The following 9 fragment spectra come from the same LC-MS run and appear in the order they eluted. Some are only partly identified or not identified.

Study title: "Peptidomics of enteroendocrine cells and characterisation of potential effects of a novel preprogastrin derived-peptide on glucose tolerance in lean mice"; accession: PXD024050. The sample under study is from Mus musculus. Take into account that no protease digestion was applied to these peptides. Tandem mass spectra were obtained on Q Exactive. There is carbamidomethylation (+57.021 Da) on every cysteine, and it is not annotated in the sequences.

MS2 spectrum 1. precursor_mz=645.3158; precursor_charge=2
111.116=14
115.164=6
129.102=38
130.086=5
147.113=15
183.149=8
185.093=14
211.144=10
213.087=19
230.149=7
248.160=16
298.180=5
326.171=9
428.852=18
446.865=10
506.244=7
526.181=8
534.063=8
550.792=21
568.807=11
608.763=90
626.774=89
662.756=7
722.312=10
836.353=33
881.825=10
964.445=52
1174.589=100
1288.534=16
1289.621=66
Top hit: DPIKNTDEETK (99%)
Protein's organism: Mus musculus
Order taken from the database: T6-D7
Peak assignments:
  129.102 y1-H2O
  130.086 y1-NH3
  147.113 y1
  183.149 int(PI-CO)
  185.093 a2
  211.144 int(PI)
  213.087 b2
  230.149 y2-H2O
  248.160 y2
  326.171 b3
  506.244 y4
  722.312 y6
  836.353 y7
  964.445 y8
  1174.589 y10
  1289.621 p

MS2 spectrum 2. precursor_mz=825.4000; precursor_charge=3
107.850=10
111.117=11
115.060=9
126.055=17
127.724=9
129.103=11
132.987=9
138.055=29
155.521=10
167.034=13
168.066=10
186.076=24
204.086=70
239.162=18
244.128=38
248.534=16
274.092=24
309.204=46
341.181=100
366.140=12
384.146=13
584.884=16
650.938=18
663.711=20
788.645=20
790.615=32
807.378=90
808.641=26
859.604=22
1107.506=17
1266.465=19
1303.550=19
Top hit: unassigned

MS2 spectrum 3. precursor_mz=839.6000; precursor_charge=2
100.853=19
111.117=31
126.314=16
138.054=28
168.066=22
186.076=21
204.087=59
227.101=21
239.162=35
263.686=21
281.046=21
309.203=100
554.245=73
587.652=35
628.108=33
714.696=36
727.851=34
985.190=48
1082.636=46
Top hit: none found

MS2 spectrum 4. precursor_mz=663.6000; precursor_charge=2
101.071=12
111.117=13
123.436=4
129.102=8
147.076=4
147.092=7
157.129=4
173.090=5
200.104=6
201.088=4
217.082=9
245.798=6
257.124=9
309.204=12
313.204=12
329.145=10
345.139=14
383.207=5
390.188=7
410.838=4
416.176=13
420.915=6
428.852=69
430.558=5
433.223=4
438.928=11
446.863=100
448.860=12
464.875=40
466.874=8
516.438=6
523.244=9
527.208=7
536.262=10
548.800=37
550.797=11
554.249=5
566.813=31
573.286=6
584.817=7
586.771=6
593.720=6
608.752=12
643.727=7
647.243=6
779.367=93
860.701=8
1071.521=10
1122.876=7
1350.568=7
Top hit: unknown

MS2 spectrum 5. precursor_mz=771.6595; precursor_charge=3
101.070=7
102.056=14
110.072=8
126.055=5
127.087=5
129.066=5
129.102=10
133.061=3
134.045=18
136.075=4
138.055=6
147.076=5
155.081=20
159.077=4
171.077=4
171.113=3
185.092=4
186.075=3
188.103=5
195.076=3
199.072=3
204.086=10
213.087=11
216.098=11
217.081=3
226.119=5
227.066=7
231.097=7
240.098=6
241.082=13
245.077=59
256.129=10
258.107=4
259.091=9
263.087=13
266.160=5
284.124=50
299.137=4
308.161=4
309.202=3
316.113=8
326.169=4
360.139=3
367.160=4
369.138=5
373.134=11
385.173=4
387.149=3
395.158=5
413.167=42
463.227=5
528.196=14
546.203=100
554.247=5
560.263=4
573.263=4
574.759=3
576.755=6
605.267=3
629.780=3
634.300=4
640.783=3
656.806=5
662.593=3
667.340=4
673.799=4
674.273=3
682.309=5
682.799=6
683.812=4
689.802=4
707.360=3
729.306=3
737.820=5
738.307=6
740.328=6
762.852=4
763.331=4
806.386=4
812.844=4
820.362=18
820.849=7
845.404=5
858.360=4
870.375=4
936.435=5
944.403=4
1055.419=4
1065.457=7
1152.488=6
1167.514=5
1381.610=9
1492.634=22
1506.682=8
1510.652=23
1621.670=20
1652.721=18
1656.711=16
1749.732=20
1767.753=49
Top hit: DPIHKTDEETNTEEQPGEED (99%)
Order taken from the database: D1-P2, K5-E8, E9-N11, P16-E18
Peak assignments:
  101.070 imm. Q
  102.056 imm. E
  110.072 imm. H
  127.087 int(PG-CO)
  134.045 y1
  155.081 int(PG)
  185.092 a2
  188.103 int(TN-CO)
  195.076 b2-H2O
  199.072 int(TD-H2O)
  213.087 b2
  216.098 int(TN)
  217.081 int(TD)
  226.119 int(QP)
  231.097 int(ET)
  240.098 int(EQ-H2O)
  241.082 int(EE-H2O)
  245.077 y2-H2O
  258.107 int(EQ)
  259.091 int(EE)
  263.087 y2
  266.160 int(HK)
  284.124 int(PGE)
  308.161 b3-H2O
  316.113 int(GEE)
  326.169 b3
  360.139 int(EET)
  369.138 int(EEQ-H2O)
  387.149 int(EEQ)
  413.167 int(PGEE)
  463.227 b4
  528.196 y5-H2O
  546.203 y5
  574.759 b10-H2O²⁺
  640.783 b11²⁺
  674.273 y6
  682.309 b12-H2O²⁺
  682.799 b12-NH3²⁺
  820.362 b14²⁺
  936.435 b8
  1381.610 b12
  1492.634 b13-H2O
  1510.652 b13
  1621.670 b14-H2O
  1749.732 b15-H2O
  1767.753 b15

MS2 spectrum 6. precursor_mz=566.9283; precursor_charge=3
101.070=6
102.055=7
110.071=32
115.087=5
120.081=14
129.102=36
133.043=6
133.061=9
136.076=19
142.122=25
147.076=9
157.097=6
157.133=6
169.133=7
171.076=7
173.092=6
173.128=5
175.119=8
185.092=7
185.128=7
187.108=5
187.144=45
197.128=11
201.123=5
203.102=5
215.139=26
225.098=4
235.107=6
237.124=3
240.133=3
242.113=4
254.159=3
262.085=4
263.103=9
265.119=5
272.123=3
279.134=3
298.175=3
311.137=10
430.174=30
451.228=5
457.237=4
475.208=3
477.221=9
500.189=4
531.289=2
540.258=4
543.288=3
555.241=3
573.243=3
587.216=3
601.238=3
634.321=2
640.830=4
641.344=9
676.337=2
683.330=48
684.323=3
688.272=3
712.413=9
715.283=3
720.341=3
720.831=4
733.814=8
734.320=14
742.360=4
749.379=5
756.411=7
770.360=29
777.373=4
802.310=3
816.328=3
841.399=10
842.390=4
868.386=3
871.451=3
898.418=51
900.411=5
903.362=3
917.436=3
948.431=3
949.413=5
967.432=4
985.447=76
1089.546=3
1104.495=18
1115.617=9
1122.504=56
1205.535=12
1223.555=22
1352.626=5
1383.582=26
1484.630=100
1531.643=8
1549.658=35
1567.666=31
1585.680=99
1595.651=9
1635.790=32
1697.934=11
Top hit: ITTCTHSGASPRPPCG (99%)
Protein's organism: Mus musculus
Order taken from the database: P11-R12, P13-G16
Peak assignments:
  110.071 imm. H
  133.043 imm. C(cam)
  157.097 int(SP-CO)
  185.092 int(SP)
  187.144 a2
  197.128 b2-H2O
  203.102 int(TT)
  215.139 b2
  225.098 int(HS)
  254.159 int(PR)
  262.085 int(TC)
  298.175 b3-H2O
  430.174 y4
  500.189 int(TCTH)
  683.330 y6
  733.814 y14-H2O²⁺
  734.320 y14-H2O²⁺ iso1
  770.360 y7
  841.399 y8
  898.418 y9
  967.432 y10-H2O
  985.447 y10
  1104.495 y11-H2O
  1122.504 y11
  1205.535 y12-H2O
  1223.555 y12
  1383.582 y13
  1484.630 y14
  1567.666 y15-H2O
  1585.680 y15

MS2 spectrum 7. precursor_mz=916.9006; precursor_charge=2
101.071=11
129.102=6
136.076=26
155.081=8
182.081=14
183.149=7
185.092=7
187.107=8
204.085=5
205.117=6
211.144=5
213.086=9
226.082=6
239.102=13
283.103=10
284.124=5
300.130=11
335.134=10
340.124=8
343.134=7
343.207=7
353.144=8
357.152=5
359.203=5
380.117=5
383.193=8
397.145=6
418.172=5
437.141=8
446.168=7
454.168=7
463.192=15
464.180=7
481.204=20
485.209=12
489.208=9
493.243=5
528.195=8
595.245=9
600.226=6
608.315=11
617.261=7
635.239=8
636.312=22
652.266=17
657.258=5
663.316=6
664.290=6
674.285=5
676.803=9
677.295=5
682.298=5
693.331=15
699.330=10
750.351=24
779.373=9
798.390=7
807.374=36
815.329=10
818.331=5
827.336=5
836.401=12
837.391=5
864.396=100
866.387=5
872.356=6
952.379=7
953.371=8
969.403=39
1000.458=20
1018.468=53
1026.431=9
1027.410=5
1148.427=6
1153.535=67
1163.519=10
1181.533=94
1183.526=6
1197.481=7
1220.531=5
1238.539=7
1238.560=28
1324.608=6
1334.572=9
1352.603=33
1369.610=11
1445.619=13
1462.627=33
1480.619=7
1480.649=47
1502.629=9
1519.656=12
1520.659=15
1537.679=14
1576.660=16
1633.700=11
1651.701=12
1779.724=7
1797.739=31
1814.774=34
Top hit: none found

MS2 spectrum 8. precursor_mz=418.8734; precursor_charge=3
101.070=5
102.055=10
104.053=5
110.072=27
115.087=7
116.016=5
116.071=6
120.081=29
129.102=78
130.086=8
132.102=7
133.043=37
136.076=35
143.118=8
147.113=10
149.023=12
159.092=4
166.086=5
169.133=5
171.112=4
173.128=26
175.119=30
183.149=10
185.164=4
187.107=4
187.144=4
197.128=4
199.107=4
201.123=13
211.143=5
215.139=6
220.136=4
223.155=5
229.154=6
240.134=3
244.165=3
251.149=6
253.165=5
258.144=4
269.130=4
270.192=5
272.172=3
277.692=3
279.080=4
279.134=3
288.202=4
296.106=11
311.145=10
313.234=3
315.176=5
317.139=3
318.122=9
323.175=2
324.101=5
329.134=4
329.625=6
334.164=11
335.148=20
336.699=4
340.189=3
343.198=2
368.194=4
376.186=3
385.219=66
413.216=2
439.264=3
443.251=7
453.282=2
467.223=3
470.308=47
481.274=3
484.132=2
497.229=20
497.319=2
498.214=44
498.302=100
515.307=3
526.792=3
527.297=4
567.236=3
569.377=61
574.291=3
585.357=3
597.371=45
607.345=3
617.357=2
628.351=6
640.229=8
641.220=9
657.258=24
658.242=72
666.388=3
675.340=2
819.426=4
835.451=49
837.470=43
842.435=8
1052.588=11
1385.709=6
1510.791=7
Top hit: LRDLVCYCR (99%)
Order taken from the database: L1-R2
Peak assignments:
  133.043 imm. C(cam)
  136.076 imm. Y
  175.119 y1
  253.165 b2-NH3
  270.192 b2
  317.139 y2-H2O
  318.122 y2-NH3
  329.625 y4²⁺
  335.148 y2
  368.194 b3-NH3
  385.219 b3
  470.308 a4
  481.274 b4-NH3
  484.132 int(CYC)
  498.214 y3
  498.302 b4
  569.377 a5
  597.371 b5
  640.229 y4-H2O
  641.220 y4-NH3
  658.242 y4

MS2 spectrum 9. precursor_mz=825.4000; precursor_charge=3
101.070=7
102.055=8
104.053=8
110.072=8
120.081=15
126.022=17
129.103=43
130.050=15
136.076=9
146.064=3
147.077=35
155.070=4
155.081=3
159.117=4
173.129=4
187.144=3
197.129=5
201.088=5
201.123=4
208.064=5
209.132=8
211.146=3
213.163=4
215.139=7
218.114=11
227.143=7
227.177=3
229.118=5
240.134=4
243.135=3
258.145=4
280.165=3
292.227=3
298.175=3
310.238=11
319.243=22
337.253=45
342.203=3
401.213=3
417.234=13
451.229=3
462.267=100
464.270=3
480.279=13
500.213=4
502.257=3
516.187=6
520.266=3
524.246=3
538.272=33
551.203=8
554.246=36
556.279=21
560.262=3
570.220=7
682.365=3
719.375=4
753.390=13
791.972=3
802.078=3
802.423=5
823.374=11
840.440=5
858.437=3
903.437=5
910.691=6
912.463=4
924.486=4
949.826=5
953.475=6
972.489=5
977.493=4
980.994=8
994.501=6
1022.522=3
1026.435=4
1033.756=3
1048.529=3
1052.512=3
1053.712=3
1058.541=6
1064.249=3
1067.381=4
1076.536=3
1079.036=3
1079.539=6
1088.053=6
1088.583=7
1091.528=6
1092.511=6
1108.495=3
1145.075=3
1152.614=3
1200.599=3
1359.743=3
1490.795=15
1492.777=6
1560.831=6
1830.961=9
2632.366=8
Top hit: unassigned